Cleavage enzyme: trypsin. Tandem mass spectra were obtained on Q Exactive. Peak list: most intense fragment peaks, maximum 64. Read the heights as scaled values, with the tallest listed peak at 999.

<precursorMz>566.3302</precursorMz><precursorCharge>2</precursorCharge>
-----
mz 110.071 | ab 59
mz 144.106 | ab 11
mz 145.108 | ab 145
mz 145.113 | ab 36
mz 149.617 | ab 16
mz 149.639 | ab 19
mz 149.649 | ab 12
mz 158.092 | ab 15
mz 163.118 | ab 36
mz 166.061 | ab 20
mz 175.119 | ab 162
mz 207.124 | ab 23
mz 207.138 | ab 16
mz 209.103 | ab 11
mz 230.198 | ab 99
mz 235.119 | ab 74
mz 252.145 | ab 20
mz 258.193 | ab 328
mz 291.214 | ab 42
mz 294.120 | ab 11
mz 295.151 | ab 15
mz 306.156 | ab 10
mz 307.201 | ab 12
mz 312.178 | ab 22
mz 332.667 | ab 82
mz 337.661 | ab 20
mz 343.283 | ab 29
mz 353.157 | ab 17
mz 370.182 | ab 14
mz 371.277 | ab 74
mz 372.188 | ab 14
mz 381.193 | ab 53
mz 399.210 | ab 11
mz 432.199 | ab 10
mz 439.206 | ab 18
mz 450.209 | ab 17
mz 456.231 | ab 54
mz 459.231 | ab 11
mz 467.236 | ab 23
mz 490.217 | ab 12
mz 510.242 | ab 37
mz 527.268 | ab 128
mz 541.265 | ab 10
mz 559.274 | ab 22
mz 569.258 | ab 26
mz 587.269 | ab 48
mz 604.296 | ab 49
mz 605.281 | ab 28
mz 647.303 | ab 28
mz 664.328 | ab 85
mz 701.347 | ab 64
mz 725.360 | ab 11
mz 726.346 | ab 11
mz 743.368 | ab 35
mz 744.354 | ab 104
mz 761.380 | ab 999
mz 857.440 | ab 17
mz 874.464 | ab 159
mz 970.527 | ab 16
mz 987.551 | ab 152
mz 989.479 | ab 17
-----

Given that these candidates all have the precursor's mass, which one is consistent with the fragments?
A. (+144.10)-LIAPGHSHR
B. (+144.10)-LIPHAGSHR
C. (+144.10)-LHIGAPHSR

(+144.10)-LIPHAGSHR, choice B.

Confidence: 99%
Peak annotations:
m/z 175.119: y1
m/z 312.178: y2
m/z 399.210: y3
m/z 456.231: y4
m/z 527.268: y5
m/z 664.328: y6
m/z 332.667: y6++
m/z 761.380: y7
m/z 381.193: y7++
m/z 874.464: y8
m/z 258.193: b1
m/z 371.277: b2
m/z 158.092: y1-NH3
m/z 295.151: y2-NH3
m/z 439.206: y4-NH3
m/z 510.242: y5-NH3
m/z 647.303: y6-NH3
m/z 743.368: y7-H2O
m/z 744.354: y7-NH3
m/z 372.188: y7-H2O++
m/z 857.440: y8-NH3
m/z 230.198: a1
m/z 343.283: a2
m/z 207.124: internal PH-CO
m/z 209.103: internal HA
m/z 235.119: internal PH
m/z 306.156: internal PHA
m/z 353.157: internal HAGS
m/z 450.209: internal PHAGS
m/z 587.269: internal PHAGSH
m/z 110.071: immonium H
m/z 145.108: intact tag